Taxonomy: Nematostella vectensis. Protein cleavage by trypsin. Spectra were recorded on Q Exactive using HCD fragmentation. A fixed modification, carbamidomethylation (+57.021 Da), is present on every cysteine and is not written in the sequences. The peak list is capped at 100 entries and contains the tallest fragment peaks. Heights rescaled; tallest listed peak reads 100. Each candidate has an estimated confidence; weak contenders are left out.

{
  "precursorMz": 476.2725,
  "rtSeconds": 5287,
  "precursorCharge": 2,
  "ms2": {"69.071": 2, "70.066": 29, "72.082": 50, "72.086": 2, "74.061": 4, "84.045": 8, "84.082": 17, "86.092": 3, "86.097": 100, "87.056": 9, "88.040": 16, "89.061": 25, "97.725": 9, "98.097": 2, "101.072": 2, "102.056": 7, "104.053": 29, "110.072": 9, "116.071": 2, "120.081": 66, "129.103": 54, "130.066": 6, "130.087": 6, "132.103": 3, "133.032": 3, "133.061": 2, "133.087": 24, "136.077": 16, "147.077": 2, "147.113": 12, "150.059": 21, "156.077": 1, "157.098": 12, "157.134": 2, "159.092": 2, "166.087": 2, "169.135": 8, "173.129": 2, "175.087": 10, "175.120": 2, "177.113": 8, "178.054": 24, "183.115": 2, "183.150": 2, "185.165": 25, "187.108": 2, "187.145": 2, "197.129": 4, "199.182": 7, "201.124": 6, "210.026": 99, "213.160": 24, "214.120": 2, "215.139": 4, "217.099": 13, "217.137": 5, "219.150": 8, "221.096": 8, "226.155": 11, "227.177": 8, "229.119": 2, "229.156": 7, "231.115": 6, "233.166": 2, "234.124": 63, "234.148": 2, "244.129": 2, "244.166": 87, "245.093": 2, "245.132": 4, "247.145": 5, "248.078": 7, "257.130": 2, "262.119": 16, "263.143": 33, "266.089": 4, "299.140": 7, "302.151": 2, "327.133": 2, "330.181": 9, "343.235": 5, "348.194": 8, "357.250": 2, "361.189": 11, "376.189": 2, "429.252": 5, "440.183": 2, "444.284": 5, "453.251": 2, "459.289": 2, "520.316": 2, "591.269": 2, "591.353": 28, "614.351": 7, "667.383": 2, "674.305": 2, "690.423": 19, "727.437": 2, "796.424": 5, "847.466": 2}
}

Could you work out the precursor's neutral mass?
950.530 Da; that is (m/z − 1.00728) times 2.

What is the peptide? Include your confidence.
NFVFTVPK (0.99)

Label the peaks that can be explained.
imm P = 70.066; imm V = 72.082; imm T = 74.061; imm K-17 = 84.082; a1 = 87.056; imm F = 120.081; y1-18 = 129.103; y1-17 = 130.087; y1 = 147.113; y2-18 = 226.155; a2 = 234.124; y2 = 244.166; b2-17 = 245.093; b2 = 262.119; internal VFT-18 = 330.181; y3 = 343.235; internal VFT = 348.194; b3 = 361.189; y4 = 444.284; y5 = 591.353; y6 = 690.423

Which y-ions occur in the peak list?
y1, y2, y3, y4, y5 and y6.

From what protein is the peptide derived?
Fumarylacetoacetase-like C-terminal domain-containing protein (NEMVEDRAFT_v1g245160, A7SGM7), residues 223 to 230.